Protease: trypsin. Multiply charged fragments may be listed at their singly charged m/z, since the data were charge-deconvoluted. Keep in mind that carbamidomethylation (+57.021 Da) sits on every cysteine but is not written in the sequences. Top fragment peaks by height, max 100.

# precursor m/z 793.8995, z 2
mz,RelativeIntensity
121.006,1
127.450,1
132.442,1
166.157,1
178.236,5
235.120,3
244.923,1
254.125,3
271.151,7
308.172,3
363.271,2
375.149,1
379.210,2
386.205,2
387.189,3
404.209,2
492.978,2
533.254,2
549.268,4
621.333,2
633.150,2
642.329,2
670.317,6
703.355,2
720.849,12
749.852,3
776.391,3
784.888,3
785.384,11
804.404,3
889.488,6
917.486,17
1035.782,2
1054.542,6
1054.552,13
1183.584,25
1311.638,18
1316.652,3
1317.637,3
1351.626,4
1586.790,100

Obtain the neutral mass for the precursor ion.
1585.784 Da [(m/z − 1.00728) × 2].

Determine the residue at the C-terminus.
It is lysine (K).

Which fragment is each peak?
| m/z | ion |
|---|---|
| 254.125 | b2-17 |
| 271.151 | b2 |
| 386.205 | y3-18 |
| 387.189 | y3-17 |
| 404.209 | y3 |
| 533.254 | y4 |
| 670.317 | y5 |
| 703.355 | b6 |
| 720.849 | b12(2+) |
| 784.888 | parent-18(2+) |
| 785.384 | parent-17(2+) |
| 804.404 | b7 |
| 889.488 | a8 |
| 917.486 | b8 |
| 1054.542 | b9 |
| 1183.584 | b10 |
| 1311.638 | b11 |
| 1316.652 | y11 |
| 1586.790 | parent |

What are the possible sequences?
- NRPSTFTLHEQEK (confidence 0.99)